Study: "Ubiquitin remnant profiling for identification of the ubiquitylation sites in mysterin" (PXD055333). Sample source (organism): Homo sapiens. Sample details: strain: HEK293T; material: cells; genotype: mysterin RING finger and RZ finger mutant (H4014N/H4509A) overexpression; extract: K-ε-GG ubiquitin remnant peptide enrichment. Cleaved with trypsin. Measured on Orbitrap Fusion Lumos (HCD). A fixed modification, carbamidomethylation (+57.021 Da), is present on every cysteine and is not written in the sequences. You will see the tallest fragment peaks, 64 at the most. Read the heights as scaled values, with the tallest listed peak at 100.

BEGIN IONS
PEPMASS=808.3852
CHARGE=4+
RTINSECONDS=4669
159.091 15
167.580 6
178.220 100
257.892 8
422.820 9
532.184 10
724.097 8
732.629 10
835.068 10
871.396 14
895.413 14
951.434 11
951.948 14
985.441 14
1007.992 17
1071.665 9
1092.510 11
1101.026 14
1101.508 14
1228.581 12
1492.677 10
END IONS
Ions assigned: 1007.992 [y16^2+]; 159.091 [imm W]; 871.396 [y7]; 1101.026 [y17^2+]; 985.441 [y8]; 1092.510 [y17-NH3^2+]; 951.434 [y15^2+]
Best match: ITENASDADLWLLNSCTVK(gg)NPAEDHFR
How sure: 0.60
Measured neutral mass: 3229.512 Da